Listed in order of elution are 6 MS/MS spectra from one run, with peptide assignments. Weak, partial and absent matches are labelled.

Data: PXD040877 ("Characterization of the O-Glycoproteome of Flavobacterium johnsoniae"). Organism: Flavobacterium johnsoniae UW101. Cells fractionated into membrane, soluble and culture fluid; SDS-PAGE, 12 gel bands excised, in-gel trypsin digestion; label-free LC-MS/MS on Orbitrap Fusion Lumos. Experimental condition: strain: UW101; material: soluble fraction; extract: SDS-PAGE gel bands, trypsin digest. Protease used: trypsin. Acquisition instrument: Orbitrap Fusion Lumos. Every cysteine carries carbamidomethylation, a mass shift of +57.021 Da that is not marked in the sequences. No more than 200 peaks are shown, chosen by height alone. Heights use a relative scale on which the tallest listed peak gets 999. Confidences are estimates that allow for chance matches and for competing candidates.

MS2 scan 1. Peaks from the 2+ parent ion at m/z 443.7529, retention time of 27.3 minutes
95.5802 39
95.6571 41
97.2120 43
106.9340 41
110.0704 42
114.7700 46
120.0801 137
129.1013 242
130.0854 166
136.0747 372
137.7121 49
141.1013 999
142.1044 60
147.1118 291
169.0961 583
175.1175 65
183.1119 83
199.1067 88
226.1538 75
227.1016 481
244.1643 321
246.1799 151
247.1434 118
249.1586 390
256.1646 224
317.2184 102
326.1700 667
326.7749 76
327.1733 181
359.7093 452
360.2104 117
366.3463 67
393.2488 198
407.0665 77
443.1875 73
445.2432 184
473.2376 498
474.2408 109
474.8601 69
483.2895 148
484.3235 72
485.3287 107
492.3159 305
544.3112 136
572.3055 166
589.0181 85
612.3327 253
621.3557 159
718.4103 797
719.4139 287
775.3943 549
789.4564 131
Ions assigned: 147.1118: y_1 +K, 246.1799: y_2 +V, 393.2488: y_3 +F, 492.3159: y_4 +V, 621.3557: y_5 +E, 718.4103: y_6 +P, 359.7093: y_6^2, 789.4564: y_7 +A, 169.0961: b_2 +PA, 129.1013: y_1-H2O, 130.0854: y_1-NH3, 141.1013: a_2, 199.1067: PE-CO internal, 227.1016: PE internal, 247.1434: VF internal, 326.1700: PEV internal, 473.2376: PEVF internal, 572.3055: PEVFV internal, 120.0801: imm F, 142.1044: a_2 iso1, 327.1733: PEV internal iso1, 360.2104: y_6^2 iso1, 474.2408: PEVF internal iso1, 719.4139: y_6 iso1
Ranking: {"PAPEVFVK": "99%"}
PTMs: none | Share of listed intensity explained: 66% | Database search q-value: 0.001 | Taxon: Flavobacterium johnsoniae

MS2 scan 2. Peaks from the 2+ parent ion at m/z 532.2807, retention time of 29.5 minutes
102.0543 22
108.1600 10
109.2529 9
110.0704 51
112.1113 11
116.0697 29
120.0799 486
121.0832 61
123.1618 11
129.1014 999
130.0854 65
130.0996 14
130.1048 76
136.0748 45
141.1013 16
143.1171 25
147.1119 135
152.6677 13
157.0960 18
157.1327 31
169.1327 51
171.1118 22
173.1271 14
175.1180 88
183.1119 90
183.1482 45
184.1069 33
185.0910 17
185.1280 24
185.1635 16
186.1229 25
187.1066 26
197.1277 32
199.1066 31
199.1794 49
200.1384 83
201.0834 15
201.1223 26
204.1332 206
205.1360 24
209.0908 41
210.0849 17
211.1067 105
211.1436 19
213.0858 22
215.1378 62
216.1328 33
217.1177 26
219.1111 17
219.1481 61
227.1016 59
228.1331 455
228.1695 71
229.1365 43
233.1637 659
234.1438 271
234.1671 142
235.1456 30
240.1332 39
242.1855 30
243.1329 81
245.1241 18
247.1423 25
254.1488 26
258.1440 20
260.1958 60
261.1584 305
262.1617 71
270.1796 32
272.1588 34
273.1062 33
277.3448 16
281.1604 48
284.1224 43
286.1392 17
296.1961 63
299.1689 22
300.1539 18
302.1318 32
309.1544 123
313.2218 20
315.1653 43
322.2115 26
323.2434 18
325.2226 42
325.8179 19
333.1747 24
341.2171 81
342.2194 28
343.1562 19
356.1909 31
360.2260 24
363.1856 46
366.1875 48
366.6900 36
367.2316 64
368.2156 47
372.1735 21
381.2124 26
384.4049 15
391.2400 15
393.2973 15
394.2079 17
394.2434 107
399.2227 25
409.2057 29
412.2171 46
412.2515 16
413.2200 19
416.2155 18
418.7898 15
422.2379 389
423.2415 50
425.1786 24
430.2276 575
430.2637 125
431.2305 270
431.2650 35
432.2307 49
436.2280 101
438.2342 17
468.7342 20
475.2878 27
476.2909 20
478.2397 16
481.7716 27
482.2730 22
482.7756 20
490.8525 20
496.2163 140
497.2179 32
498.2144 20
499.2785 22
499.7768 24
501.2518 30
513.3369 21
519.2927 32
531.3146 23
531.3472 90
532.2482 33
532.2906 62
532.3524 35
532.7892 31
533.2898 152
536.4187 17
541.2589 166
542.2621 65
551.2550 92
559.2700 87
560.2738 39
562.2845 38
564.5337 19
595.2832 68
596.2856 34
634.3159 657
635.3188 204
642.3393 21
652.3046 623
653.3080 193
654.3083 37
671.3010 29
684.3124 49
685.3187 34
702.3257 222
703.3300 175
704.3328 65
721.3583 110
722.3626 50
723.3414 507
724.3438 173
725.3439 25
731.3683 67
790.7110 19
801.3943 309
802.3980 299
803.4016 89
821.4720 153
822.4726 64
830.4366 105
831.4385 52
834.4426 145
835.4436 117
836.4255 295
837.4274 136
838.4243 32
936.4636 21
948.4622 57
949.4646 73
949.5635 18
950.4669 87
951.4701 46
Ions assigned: 175.1180: y_1 +R, 425.1786: y_3 +M(diox)S, 496.2163: y_4 +A, 595.2832: y_5 +V, 652.3046: y_6 +G, 723.3414: y_7 +A, 836.4255: y_8 +L, 950.4669: y_9 +N, 228.1331: b_2 +LN, 341.2171: b_3 +L, 412.2515: b_4 +A, 245.1241: y_2-NH3, 211.1067: b_2-NH3, 394.2434: b_4-H2O, 200.1384: a_2, 313.2218: a_3, 299.1689: NLA internal, 356.1909: NLAG internal, 229.1365: b_2 iso1, 342.2194: b_3 iso1, 497.2179: y_4 iso1, 596.2856: y_5 iso1, 653.3080: y_6 iso1, 654.3083: y_6 iso2, 724.3438: y_7 iso1, 725.3439: y_7 iso2, 837.4274: y_8 iso1, 838.4243: y_8 iso2, 951.4701: y_9 iso1
Ranking: {"LNLAGVAM(diox)SR": "90%"}
PTMs: dioxidation on M8 | Share of listed intensity explained: 22% | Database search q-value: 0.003 | Taxon: Flavobacterium johnsoniae

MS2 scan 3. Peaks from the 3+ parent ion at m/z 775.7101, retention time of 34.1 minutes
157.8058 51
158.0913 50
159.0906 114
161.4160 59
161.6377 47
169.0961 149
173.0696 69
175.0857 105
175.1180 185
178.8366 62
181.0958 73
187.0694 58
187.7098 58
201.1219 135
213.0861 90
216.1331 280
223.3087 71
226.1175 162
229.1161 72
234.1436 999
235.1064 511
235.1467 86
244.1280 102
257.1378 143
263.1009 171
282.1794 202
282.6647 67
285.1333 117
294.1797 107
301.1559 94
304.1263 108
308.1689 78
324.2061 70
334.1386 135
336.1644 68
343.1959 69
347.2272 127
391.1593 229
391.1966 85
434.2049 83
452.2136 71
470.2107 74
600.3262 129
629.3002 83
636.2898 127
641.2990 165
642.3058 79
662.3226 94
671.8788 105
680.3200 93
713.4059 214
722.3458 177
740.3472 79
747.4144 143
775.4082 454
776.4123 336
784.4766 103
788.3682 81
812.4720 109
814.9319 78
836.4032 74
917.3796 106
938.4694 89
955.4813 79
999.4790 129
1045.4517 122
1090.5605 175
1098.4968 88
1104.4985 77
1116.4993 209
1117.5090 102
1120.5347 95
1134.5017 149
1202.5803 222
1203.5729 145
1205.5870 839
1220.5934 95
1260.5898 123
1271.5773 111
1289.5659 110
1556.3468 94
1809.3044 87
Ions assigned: 234.1436: y_2 +SK, 452.2136: y_3 +W(diox), 680.3200: y_5 +DI, 955.4813: y_7 +FK, 263.1009: b_2 +DF, 334.1386: b_3 +A, 391.1593: b_4 +G, 641.2990: b_6 +IH, 788.3682: b_7 +F, 1271.5773: b_12, 636.2898: b_12^2, 216.1331: y_2-H2O, 434.2049: y_3-H2O, 1116.4993: b_11-H2O, 235.1064: a_2, 308.1689: GIH internal, 391.1966: FKD internal, 159.0906: imm W, 235.1467: y_2 iso1, 642.3058: b_6 iso1, 1117.5090: b_11-H2O iso1
Ranking: {"DFAGIHFTGSTHVFKDIW(diox)SK": "90%"}
PTMs: dioxidation on W18 | Share of listed intensity explained: 33% | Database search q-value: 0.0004 | Taxon: Flavobacterium johnsoniae

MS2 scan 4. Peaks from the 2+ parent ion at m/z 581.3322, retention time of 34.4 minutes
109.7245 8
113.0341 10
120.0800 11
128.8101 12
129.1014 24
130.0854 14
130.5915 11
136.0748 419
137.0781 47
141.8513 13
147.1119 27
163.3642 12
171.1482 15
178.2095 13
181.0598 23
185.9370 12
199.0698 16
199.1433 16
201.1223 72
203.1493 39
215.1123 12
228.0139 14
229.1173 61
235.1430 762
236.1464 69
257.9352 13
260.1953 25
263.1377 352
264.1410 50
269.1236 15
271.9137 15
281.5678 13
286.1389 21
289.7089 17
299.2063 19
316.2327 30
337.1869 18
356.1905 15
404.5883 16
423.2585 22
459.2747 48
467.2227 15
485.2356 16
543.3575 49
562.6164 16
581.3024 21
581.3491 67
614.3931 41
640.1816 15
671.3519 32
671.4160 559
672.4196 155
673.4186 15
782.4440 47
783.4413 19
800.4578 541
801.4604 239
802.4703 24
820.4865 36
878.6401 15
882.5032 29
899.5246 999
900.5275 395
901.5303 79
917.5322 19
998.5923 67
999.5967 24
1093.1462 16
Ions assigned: 203.1493: y_1 +R(me2), 316.2327: y_2 +I, 543.3575: y_4 +NL, 614.3931: y_5 +A, 671.4160: y_6 +G, 800.4578: y_7 +E, 899.5246: y_8 +V, 998.5923: y_9 +V, 263.1377: b_2 +YV, 299.2063: y_2-NH3, 782.4440: y_7-H2O, 882.5032: y_8-NH3, 235.1430: a_2, 171.1482: VV-CO internal, 199.1433: VV internal, 201.1223: VE-CO internal, 229.1173: VE internal, 286.1389: VEG internal, 356.1905: GANL internal, 136.0748: imm Y, 137.0781: imm Y iso1, 236.1464: a_2 iso1, 264.1410: b_2 iso1, 672.4196: y_6 iso1, 673.4186: y_6 iso2, 783.4413: y_7-H2O iso1, 801.4604: y_7 iso1, 802.4703: y_7 iso2, 900.5275: y_8 iso1, 901.5303: y_8 iso2, 999.5967: y_9 iso1
Ranking: {"YVVEGANLIR(me2)": "90%"}
PTMs: dimethylation on R10 | Share of listed intensity explained: 88% | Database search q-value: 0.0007 | Taxon: Flavobacterium johnsoniae

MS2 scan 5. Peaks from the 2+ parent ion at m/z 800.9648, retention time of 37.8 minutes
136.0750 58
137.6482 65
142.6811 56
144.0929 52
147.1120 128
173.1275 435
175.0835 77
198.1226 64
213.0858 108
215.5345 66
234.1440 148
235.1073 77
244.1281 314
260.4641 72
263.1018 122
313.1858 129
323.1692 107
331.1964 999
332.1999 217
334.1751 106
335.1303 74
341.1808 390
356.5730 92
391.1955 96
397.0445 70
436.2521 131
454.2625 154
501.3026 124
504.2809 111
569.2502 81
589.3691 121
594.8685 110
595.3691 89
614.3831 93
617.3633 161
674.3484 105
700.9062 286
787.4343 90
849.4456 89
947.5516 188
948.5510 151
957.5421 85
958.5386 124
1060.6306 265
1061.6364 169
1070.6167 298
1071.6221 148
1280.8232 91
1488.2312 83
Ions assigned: 147.1120: y_1 +K, 234.1440: y_2 +S, 331.1964: y_3 +P, 501.3026: y_5 +GL, 614.3831: y_6 +L, 947.5516: y_9 +GYI, 1060.6306: y_10 +I, 594.8685: y_11^2 +K, 700.9062: y_13^2 +PN(deam), 313.1858: y_3-H2O, 173.1275: a_2, 213.0858: PN(deam) internal, 244.1281: N(deam)K internal, 334.1751: IGY internal, 341.1808: PN(deam)K internal, 454.2625: LPN(deam)K internal, 674.3484: PN(deam)KIGY internal, 136.0750: imm Y, 332.1999: y_3 iso1, 595.3691: y_11^2 iso1, 948.5510: y_9 iso1, 1061.6364: y_10 iso1
Ranking: {"SLPN(deam)KIGYILGLPSK": "90%"}
PTMs: deamidation on N4 | Share of listed intensity explained: 64% | Taxon: Flavobacterium johnsoniae

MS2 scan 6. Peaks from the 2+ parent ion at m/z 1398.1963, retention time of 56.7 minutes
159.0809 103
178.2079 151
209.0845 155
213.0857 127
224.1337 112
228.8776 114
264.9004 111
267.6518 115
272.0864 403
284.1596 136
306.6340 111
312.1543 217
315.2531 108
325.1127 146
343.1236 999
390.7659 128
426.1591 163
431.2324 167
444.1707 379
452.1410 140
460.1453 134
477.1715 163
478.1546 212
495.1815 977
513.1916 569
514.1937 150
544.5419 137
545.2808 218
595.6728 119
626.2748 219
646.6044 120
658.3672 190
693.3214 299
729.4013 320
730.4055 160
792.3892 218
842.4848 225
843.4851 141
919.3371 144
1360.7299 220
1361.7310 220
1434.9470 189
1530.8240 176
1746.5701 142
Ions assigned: 545.2808: y_4, 658.3672: y_5 +I, 729.4013: y_6 +A, 842.4848: y_7 +I, 1360.7299: y_11, 1530.8240: y_13 +AV, 272.0864: b_2 +(ac)-DN, 343.1236: b_3 +A, 444.1707: b_4 +T, 325.1127: b_3-H2O, 426.1591: b_4-H2O, 513.1916: b_5-H2O, 626.2748: b_6-H2O, 213.0857: PD internal, 312.1543: PDV internal, 693.3214: PDVFYA internal, 514.1937: b_5-H2O iso1, 730.4055: y_6 iso1, 843.4851: y_7 iso1, 1361.7310: y_11 iso1
Ranking: {"(ac)-DNATSIPDVFYAVYQNIIAINHFK": "40%"}